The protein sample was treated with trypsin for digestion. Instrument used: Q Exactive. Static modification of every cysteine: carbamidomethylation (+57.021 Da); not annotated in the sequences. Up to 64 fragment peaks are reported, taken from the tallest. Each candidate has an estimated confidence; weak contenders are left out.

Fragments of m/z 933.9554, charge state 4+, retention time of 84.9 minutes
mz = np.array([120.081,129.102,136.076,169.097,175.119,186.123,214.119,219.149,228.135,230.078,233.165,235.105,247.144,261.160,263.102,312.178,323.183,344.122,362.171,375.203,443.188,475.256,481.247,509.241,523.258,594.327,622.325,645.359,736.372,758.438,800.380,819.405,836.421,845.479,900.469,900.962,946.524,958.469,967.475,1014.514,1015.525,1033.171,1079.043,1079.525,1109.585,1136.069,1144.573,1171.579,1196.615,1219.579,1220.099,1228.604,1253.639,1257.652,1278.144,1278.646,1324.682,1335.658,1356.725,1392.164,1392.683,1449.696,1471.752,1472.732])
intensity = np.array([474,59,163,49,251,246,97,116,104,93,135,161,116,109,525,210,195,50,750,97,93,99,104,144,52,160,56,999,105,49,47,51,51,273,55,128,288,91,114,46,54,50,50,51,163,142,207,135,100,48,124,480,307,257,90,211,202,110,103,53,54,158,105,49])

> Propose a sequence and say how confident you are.
FDVFLNVDNNVNANELDKAEFAGSYTSLPHVHR
Estimated confidence: 0.99
Alternatives: -

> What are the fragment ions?
120.081 imm F | 136.076 imm Y | 175.119 y1 | 186.123 NV-28 internal | 214.119 NV internal | 219.149 VF-28 internal | 228.135 LN internal | 230.078 DN internal | 233.165 FL-28 internal | 235.105 a2 | 247.144 VF internal | 261.160 FL internal | 263.102 b2 | 312.178 y2 | 323.183 y5^2+ | 344.122 DNN internal | 362.171 b3 | 375.203 FLN internal | 443.188 NVDN internal | 475.256 DVFL internal | 481.247 a4 | 509.241 b4 | 594.327 a5 | 622.325 b5 | 645.359 y5 | 736.372 b6 | 758.438 y6 | 819.405 y22^3+ | 836.421 y15^2+ | 845.479 y7 | 900.469 y16^2+ | 946.524 y8 | 1014.514 y18^2+ | 1079.043 y19^2+ | 1109.585 y9 | 1136.069 y20^2+ | 1171.579 y21^2+ | 1196.615 y10 | 1219.579 y22-18^2+ | 1220.099 y22-17^2+ | 1228.604 y22^2+ | 1253.639 y11 | 1278.144 y23^2+ | 1278.646 y23^2+ isotope | 1324.682 y12 | 1392.164 y25^2+ | 1449.696 y26^2+ | 1471.752 y13